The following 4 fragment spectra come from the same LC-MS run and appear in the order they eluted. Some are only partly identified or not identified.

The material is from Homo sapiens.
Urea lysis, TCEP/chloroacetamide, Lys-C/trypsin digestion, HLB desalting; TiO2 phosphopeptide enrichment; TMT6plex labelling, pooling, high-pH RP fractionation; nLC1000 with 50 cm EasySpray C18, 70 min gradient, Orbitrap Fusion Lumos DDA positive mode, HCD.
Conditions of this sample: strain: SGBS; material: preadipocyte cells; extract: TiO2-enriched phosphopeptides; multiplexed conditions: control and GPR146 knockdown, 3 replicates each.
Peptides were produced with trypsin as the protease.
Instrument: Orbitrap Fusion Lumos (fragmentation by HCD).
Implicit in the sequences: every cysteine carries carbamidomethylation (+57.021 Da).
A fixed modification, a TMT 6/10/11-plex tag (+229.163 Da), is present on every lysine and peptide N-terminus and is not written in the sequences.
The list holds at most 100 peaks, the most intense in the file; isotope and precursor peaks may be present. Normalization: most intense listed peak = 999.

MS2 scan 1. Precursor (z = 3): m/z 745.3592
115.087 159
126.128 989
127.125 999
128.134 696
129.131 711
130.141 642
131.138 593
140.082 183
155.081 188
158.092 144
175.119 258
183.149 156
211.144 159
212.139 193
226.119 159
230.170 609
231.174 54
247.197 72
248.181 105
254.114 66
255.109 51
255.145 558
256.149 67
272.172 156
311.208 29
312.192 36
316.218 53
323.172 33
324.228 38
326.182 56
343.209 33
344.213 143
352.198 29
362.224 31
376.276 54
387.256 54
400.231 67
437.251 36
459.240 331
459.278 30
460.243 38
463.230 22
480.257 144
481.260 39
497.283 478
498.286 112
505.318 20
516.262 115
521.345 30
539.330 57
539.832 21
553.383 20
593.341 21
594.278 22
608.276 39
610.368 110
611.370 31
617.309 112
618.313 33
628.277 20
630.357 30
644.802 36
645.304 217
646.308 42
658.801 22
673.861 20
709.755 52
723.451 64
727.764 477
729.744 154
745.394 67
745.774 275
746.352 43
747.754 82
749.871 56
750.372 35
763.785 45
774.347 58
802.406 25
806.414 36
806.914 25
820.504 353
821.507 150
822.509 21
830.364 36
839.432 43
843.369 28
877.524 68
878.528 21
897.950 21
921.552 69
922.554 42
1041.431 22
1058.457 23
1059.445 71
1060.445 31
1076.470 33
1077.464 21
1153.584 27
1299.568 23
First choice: NDGEES(ph)TDRTPLLPGAPR
Assignment confidence: 85%
Other contenders: NDGEEST(ph)DRTPLLPGAPR - 15%
The peaks do not settle the modification site.
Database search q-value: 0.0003
Protein match: Sialin (SLC17A5, Q9NRA2)
Protein's organism: Homo sapiens
Peak labels, assuming the first: 175.12 [y1], 272.17 [y2], 343.21 [y3], 400.23 [y4], 497.28 [y5], 610.37 [y6], 723.45 [y7], 820.50 [y8], 921.55 [y9], 539.33 [y10(2+)], 344.21 [b1], 459.24 [b2], 516.26 [b3], 645.30 [b4], 774.35 [b5], 158.09 [y1-17], 255.15 [y2-17], 326.18 [y3-17], 480.26 [y5-17], 593.34 [y6-17], 839.43 [y16-98(2+)], 628.28 [b4-17], 843.37 [b6-98], 1059.45 [b8-98], 608.28 [b9-98(2+)], 658.80 [b10-98(2+)], 316.22 [a1], 617.31 [a4], 746.35 [a5], 155.08 [internal PG], 183.15 [internal PL-28], 211.14 [internal PL], 226.12 [internal PGA], 312.19 [internal TPL], 323.17 [internal PGAP], 324.23 [internal PLL], 230.17 [tag ion], 126.13 [reporter ion], 127.13 [reporter ion], 128.13 [reporter ion], 129.13 [reporter ion], 130.14 [reporter ion], 131.14 [reporter ion], 231.17 [tag ion iso1], 256.15 [y2-17 iso1], 460.24 [b2 iso1], 481.26 [y5-17 iso1], 498.29 [y5 iso1], 539.83 [y10(2+) iso1], 611.37 [y6 iso1], 618.31 [a4 iso1], 646.31 [b4 iso1], 821.51 [y8 iso1], 822.51 [y8 iso2], 922.55 [y9 iso1], 1060.45 [b8-98 iso1]

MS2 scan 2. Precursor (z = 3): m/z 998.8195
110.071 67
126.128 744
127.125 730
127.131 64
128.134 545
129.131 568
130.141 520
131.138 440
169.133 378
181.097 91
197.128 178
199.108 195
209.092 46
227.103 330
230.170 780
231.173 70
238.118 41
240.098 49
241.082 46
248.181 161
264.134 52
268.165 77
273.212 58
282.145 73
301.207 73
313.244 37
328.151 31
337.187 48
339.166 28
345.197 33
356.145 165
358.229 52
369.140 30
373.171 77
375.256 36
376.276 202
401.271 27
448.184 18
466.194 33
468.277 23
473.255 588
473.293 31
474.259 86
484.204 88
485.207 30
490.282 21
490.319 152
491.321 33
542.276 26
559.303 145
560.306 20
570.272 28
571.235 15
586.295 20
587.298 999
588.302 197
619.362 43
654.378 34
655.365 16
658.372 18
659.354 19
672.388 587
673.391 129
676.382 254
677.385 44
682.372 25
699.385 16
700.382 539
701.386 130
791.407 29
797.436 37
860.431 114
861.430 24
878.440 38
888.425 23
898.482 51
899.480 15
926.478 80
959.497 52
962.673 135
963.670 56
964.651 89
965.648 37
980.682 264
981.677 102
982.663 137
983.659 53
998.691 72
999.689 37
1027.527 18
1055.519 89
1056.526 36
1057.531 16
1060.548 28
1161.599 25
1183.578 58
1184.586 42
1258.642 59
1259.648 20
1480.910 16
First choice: AGDNIPEEQPVASTPTTVS(ph)DGENK
Assignment confidence: 70%
Other contenders: AGDNIPEEQPVASTPTT(ph)VSDGENK - 15%
The peaks do not settle the modification site.
Protein match: Thioredoxin-related transmembrane protein 2 (TMX2, Q9Y320)
Protein's organism: Homo sapiens
Peak labels, assuming the first: 376.28 [y1], 490.32 [y2], 619.36 [y3], 676.38 [y4], 791.41 [y5], 301.21 [b1], 358.23 [b2], 473.26 [b3], 587.30 [b4], 700.38 [b5], 797.44 [b6], 926.48 [b7], 1055.52 [b8], 1183.58 [b9], 473.29 [y2-17], 658.37 [y4-18], 659.35 [y4-17], 860.43 [y6-98], 959.50 [y7-98], 1060.55 [y8-98], 1161.60 [y9-98], 1258.64 [y10-98], 570.27 [b4-17], 682.37 [b5-18], 273.21 [a1], 559.30 [a4], 672.39 [a5], 898.48 [a7], 1027.53 [a8], 169.13 [internal PV-28], 181.10 [internal TP-18], 197.13 [internal PV], 199.11 [internal TP], 209.09 [internal PE-18], 227.10 [internal PE], 268.17 [internal PVA], 356.15 [internal PEE], 484.20 [internal PEEQ], 230.17 [tag ion], 126.13 [reporter ion], 127.13 [reporter ion], 127.13 [reporter ion], 128.13 [reporter ion], 129.13 [reporter ion], 130.14 [reporter ion], 131.14 [reporter ion], 231.17 [tag ion iso1], 474.26 [b3 iso1], 485.21 [internal PEEQ iso1], 491.32 [y2 iso1], 560.31 [a4 iso1], 588.30 [b4 iso1], 673.39 [a5 iso1], 677.39 [y4 iso1], 701.39 [b5 iso1], 861.43 [y6-98 iso1], 899.48 [a7 iso1], 1056.53 [b8 iso1], 1057.53 [b8 iso2], 1184.59 [b9 iso1], 1259.65 [y10-98 iso1]

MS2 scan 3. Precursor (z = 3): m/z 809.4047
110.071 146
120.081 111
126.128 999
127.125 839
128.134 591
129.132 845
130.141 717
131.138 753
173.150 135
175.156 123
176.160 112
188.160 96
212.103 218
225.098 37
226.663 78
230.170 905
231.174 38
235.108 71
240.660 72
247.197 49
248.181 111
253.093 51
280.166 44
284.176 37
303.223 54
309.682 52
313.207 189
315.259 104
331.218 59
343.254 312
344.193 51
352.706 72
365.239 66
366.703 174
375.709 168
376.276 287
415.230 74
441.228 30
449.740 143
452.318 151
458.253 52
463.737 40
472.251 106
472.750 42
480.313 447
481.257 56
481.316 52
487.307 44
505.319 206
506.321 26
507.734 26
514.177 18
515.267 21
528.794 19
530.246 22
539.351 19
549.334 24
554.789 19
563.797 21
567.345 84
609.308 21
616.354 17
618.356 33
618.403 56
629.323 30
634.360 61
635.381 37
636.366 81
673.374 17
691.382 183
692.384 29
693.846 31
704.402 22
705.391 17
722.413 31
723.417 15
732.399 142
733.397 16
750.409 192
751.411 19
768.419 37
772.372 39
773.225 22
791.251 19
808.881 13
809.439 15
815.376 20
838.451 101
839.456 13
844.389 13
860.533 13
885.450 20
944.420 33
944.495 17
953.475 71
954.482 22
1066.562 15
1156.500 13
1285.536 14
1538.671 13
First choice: LHSS(ph)NPNLSTLDFGEEK
Assignment confidence: 98%
Protein match: Oxysterol-binding protein-related protein 3 (OSBPL3, Q9H4L5)
Protein's organism: Homo sapiens
Peak labels: 376.28 [y1], 505.32 [y2], 634.36 [y3], 691.38 [y4], 838.45 [y5], 953.48 [y6], 1066.56 [y7], 343.25 [b1], 480.31 [b2], 240.66 [b2(2+)], 567.35 [b3], 284.18 [b3(2+)], 530.25 [b7(2+)], 487.31 [y2-18], 616.35 [y3-18], 673.37 [y4-18], 549.33 [b3-18], 636.37 [b4-98], 750.41 [b5-98], 375.71 [b5-98(2+)], 481.26 [b7-98(2+)], 315.26 [a1], 452.32 [a2], 539.35 [a3], 212.10 [internal NP], 225.10 [internal HS], 110.07 [Imm-H], 120.08 [Imm-F], 230.17 [tag ion], 126.13 [reporter ion], 127.13 [reporter ion], 128.13 [reporter ion], 129.13 [reporter ion], 130.14 [reporter ion], 131.14 [reporter ion], 231.17 [tag ion iso1], 481.32 [b2 iso1], 506.32 [y2 iso1], 692.38 [y4 iso1], 751.41 [b5-98 iso1], 839.46 [y5 iso1], 954.48 [y6 iso1]

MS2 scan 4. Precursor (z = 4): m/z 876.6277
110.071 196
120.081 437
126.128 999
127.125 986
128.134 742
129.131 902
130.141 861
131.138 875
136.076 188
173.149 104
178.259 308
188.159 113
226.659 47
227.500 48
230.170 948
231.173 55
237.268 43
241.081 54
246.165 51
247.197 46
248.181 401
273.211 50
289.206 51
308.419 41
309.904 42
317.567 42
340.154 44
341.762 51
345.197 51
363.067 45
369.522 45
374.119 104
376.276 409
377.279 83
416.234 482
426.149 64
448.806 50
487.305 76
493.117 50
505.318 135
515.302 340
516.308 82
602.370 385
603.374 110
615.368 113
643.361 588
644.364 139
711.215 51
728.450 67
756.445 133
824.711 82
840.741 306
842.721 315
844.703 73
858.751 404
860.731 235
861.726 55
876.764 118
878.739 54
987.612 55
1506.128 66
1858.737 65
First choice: ADVQLFM(ox)DDDSYSHHS(ph)GLEY(ph)ADPEK
Assignment confidence: 10%
Other contenders: ADVQLFM(ox)DDDSYS(ph)HHS(ph)GLEYADPEK - 10%; ADVQLFM(ox)DDDS(ph)YSHHS(ph)GLEYADPEK - 10%; ADVQLFM(ox)DDDS(ph)YSHHSGLEY(ph)ADPEK - 10%
The peaks do not settle the modification site.
Peak labels, assuming the first: 376.28 [y1], 505.32 [y2], 602.37 [y3], 416.23 [b2], 515.30 [b3], 643.36 [b4], 756.45 [b5], 273.21 [a1], 487.31 [a3], 615.37 [a4], 728.45 [a5], 110.07 [Imm-H], 120.08 [Imm-F], 136.08 [Imm-Y], 230.17 [tag ion], 126.13 [reporter ion], 127.13 [reporter ion], 128.13 [reporter ion], 129.13 [reporter ion], 130.14 [reporter ion], 131.14 [reporter ion], 231.17 [tag ion iso1], 377.28 [y1 iso1], 516.31 [b3 iso1], 603.37 [y3 iso1], 644.36 [b4 iso1]